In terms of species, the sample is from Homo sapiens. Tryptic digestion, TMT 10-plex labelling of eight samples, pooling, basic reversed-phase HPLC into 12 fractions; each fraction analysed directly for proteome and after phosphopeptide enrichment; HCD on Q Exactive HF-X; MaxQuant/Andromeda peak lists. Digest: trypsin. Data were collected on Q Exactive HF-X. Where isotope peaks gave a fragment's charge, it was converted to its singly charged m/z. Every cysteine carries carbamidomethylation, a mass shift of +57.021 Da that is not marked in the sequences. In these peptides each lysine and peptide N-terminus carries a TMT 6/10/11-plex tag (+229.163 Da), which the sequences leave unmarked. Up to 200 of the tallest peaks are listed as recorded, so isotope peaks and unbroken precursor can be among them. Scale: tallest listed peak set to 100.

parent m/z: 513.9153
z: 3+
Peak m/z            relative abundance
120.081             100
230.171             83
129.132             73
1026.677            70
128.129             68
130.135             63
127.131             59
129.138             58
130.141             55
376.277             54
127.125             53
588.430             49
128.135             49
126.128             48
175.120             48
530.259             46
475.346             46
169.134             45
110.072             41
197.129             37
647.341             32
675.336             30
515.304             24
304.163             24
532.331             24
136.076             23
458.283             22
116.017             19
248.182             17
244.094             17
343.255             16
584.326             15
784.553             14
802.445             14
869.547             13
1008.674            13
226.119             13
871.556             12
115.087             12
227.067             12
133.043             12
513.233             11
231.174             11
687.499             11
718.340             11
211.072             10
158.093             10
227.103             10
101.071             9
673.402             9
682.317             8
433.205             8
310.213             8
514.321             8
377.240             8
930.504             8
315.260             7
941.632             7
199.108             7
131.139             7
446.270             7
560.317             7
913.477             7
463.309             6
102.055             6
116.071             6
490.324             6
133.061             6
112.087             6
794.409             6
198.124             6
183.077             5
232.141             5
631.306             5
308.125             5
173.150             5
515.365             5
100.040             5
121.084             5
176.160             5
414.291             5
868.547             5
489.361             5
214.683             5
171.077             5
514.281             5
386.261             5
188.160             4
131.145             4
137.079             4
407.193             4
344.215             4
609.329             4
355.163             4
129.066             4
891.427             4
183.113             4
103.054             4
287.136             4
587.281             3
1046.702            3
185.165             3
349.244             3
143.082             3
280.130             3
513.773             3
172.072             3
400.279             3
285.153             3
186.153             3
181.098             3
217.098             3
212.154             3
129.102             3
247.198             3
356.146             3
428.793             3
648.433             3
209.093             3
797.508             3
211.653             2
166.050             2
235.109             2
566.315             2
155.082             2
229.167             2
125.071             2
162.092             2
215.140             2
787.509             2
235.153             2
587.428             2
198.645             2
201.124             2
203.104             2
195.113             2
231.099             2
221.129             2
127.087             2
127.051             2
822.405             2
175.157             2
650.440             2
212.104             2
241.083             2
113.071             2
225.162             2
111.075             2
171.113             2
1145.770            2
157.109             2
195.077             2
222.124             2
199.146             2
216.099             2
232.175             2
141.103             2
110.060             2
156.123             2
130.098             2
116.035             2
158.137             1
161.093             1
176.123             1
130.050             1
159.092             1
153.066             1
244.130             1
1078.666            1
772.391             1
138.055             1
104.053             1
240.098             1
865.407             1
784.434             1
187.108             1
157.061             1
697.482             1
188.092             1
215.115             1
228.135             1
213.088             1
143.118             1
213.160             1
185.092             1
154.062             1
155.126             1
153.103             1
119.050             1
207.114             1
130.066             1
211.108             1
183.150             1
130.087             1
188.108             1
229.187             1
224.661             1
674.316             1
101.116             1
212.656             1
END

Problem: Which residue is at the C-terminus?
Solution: Arginine, R.

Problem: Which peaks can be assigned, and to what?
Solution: 175.120 y1 +R, 304.163 y2 +E, 433.205 y3 +E, 530.259 y4 +P, 631.306 y5 +T, 718.340 y6 +S, 865.407 y7 +F, 343.255 b1 +L, 458.283 b2 +D, 675.336 b4 +GC, 822.405 b5 +F, 157.109 y1-18, 158.093 y1-17, 287.136 y2-17, 891.427 b6-18, 315.260 a1, 647.341 a4, 794.409 a5, 356.146 int PEE, 102.055 immonium E, 112.087 immonium R-17, 120.081 immonium F, 133.043 immonium C(cam), 230.171 whole tag, 126.128 tag reporter, 127.125 tag reporter, 127.131 tag reporter, 128.129 tag reporter, 128.135 tag reporter, 129.132 tag reporter, 129.138 tag reporter, 130.135 tag reporter, 130.141 tag reporter, 131.139 tag reporter, 131.145 tag reporter, 121.084 immonium F 13C, 176.123 y1 13C, 231.174 whole tag 13C, 232.175 whole tag 13C2

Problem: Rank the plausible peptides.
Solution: {"LDGCFSTPEER": "very strong, 99%"}

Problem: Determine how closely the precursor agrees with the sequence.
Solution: Error +0.2 ppm vs. calculated m/z 513.9152.

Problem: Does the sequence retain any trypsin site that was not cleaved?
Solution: None were missed.

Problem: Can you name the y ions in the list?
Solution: y1, y2, y3, y4, y5, y6 and y7.